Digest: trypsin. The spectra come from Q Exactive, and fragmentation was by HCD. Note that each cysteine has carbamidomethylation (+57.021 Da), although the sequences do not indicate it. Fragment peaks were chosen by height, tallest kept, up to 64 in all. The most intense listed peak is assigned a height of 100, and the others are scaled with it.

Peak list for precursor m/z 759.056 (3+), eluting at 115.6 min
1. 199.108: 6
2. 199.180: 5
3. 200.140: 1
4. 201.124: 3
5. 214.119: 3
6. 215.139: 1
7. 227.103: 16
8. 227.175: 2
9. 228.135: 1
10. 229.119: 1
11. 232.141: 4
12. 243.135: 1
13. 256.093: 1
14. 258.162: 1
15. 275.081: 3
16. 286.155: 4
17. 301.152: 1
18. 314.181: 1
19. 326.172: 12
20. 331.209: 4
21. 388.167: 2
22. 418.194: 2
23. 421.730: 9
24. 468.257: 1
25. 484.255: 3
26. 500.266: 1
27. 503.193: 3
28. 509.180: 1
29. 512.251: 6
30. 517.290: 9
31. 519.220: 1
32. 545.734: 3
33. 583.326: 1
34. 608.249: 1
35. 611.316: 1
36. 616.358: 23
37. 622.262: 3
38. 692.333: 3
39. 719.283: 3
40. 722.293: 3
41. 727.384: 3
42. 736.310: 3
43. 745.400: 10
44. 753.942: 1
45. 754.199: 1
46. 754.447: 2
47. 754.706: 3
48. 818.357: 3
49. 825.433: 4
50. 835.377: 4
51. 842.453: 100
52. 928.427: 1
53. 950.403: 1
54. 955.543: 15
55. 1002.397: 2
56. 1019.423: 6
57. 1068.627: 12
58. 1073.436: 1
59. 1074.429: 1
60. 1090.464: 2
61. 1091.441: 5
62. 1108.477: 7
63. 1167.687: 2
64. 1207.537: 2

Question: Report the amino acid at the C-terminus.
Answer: Arginine, i.e. R.

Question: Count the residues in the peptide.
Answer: The peptide is 20 residues long.

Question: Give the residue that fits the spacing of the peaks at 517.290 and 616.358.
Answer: The separation is 99.068, consistent with valine (V) at residue mass 99.068.

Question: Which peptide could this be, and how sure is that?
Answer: VNSFCNIDSAVLLPEVWVGR 99%

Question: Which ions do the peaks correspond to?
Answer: 199.11 -> int. PE-CO, 199.18 -> int. LL-CO, 200.14 -> int. NI-CO, 201.12 -> int. ID-CO, 214.12 -> b2, 227.10 -> int. PE, 227.18 -> int. LL, 228.14 -> int. NI, 229.12 -> int. ID, 232.14 -> y2, 258.16 -> int. VW-CO, 275.08 -> int. CN, 286.16 -> int. VW, 301.15 -> b3, 314.18 -> y3-NH3, 326.17 -> int. PEV, 331.21 -> y3, 388.17 -> int. CNI, 421.73 -> y7++, 500.27 -> y4-NH3, 503.19 -> int. CNID, 509.18 -> int. NSFC, 512.25 -> int. PEVW, 517.29 -> y4, 608.25 -> b5, 611.32 -> int. PEVWV, 616.36 -> y5, 722.29 -> b6, 727.38 -> y6-H2O, 745.40 -> y6, 818.36 -> b7-NH3, 825.43 -> y7-NH3, 835.38 -> b7, 842.45 -> y7, 950.40 -> b8, 955.54 -> y8, 1019.42 -> b9-H2O, 1068.63 -> y9, 1090.46 -> b10-H2O, 1091.44 -> b10-NH3, 1108.48 -> b10, 1167.69 -> y10, 1207.54 -> b11

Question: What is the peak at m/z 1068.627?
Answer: The peak at m/z 1068.627 belongs to y9, i.e. the last 9 residues (LLPEVWVGR), charge 1+.

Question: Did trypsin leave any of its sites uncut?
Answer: No, none.